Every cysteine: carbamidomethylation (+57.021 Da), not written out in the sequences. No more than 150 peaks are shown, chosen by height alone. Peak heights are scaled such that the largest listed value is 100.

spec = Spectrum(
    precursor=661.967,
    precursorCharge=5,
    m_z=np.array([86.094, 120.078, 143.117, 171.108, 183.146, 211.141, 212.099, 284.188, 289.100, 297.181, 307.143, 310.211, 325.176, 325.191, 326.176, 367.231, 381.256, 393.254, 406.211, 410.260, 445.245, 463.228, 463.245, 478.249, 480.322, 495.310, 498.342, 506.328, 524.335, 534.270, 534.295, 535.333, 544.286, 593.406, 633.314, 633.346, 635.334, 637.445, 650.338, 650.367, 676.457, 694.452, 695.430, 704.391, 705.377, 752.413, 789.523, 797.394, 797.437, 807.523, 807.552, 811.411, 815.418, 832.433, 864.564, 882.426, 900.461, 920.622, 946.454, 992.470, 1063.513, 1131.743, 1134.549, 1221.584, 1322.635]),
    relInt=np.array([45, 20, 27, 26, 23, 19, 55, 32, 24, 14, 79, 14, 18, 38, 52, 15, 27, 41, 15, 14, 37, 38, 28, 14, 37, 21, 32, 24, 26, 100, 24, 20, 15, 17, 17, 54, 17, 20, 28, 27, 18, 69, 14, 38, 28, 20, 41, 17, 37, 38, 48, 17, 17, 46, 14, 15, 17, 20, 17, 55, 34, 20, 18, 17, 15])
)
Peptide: GLLPLVTILGLPNLPIDFPTSAACQAVAGVCK
Certainty: very strong
Modified residues: only the fixed ones
Monoisotopic mass: 3304.7927 Da
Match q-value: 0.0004
From protein: E3 ubiquitin-protein ligase HUWE1 (HUWE1, Q7Z6Z7)
Position in protein: 798-829
Order not fixed by the main ion series: G1-P4, L5-V6, G10-L14, P15-P19, C31-K32
Ions assigned:
y2 +CK: 307.143
y3 +V: 406.211
y4 +G: 463.228
y5 +A: 534.270
y6 +V: 633.346
y7 +A: 704.391
y8 +Q: 832.433
y9 +C: 992.470
y10 +A: 1063.513
y11 +A: 1134.549
y12 +S: 1221.584
y13 +T: 1322.635
y18++: 946.454
b4: 381.256
b6 +LV: 593.406
b7 +T: 694.452
b8 +I: 807.523
b9 +L: 920.622
y8-NH3: 815.418
b8-H2O: 789.523
a2: 143.117
int(CQ): 289.100
int(LPN): 325.191
imm. L/I: 86.094
imm. F: 120.078

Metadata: Sampled organism(s): Homo sapiens. Sample conditions: material: induced pluripotent stem cells; strain: 32R1-P32. enzyme=trypsin. Analysis was carried out on TripleTOF 5600.